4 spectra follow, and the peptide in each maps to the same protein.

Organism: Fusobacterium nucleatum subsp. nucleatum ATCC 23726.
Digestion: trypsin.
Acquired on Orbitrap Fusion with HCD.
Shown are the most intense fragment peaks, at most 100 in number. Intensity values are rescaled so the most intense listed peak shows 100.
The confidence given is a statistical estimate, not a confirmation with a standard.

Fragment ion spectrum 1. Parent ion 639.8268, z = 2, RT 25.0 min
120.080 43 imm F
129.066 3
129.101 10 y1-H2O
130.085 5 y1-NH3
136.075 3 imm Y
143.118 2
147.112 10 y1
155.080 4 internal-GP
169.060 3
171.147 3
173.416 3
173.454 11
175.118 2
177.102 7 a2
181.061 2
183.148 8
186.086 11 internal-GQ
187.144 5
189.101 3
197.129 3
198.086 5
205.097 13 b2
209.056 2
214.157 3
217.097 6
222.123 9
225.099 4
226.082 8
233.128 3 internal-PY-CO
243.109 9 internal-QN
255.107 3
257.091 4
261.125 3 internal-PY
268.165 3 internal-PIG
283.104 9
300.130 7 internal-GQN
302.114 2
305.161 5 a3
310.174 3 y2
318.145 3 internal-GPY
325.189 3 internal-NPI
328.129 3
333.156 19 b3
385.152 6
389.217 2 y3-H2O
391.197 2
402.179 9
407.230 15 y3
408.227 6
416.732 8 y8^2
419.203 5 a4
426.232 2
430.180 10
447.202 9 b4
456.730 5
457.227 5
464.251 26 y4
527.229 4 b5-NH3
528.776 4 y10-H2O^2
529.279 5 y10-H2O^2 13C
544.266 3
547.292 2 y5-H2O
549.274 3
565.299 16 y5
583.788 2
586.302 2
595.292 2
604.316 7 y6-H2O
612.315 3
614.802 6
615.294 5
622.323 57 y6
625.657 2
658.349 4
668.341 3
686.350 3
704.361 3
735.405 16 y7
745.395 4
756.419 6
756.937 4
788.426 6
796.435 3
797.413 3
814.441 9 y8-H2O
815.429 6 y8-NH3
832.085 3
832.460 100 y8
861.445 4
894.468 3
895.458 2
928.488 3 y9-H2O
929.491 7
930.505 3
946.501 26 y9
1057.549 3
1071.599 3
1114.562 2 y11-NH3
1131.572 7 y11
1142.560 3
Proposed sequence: FGQNPIGTGPYK 99%

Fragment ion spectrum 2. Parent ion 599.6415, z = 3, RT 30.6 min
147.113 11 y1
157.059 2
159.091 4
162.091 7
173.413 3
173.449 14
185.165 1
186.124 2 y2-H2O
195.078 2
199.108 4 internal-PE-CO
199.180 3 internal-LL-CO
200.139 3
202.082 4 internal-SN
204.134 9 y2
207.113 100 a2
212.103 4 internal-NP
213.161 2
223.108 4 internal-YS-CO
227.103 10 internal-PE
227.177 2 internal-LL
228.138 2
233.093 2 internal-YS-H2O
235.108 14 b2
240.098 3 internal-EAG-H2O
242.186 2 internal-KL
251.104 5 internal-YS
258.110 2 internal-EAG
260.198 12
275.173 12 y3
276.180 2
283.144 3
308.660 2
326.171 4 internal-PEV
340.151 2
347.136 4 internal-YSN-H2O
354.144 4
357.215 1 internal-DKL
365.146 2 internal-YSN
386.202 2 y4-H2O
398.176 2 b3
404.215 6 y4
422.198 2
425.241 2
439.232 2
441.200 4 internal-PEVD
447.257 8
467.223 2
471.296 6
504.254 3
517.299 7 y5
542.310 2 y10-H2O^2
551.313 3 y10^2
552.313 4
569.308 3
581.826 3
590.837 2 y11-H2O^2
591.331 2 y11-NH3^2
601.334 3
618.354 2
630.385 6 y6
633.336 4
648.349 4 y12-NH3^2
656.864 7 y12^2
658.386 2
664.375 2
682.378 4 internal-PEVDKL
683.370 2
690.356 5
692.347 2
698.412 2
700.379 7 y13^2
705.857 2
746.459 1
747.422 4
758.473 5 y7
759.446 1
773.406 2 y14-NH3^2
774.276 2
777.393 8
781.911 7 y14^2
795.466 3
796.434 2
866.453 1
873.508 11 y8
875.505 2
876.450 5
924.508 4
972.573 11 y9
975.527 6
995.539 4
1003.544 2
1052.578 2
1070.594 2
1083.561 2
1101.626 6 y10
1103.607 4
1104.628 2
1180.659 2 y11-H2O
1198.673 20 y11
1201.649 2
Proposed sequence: SFYSNPEVDKLLEAGK 99%

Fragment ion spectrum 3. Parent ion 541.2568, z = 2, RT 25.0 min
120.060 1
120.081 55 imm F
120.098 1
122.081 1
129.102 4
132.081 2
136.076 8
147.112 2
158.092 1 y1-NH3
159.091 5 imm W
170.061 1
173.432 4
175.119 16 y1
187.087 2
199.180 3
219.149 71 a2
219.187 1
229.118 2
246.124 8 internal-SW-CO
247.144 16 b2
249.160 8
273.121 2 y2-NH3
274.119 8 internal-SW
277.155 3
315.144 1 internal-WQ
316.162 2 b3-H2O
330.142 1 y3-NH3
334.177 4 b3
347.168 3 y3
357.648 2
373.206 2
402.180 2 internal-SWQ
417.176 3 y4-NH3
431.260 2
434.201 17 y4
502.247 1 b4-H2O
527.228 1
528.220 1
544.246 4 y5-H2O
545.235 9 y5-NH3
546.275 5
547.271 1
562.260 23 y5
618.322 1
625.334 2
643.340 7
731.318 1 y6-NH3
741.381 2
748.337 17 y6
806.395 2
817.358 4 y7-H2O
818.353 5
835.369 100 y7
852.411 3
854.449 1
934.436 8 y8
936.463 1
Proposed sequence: FVSWQSGDR 99%

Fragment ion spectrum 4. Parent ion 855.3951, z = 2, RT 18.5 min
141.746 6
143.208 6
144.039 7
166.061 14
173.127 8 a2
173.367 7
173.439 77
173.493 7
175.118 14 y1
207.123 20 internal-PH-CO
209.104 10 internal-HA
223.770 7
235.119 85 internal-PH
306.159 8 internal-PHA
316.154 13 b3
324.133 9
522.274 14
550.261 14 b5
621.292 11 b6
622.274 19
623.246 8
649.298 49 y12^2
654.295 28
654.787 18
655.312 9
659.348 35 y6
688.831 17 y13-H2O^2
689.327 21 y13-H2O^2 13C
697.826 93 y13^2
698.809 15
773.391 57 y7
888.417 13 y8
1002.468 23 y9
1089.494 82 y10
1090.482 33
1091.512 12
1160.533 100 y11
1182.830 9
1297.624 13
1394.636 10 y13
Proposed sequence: SLDPHASNDNPSSNVR 99%

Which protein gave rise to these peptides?
ABC transporter, substrate-binding protein, family 5 (oppA3, D5RBV3).

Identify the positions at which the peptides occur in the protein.
SLDPHASNDNPSSNVR (50-65), FGQNPIGTGPYK (184-195), FVSWQSGDR (196-204), SFYSNPEVDKLLEAGK (435-450).

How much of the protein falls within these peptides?
10% of the protein: 53 of 511 residues.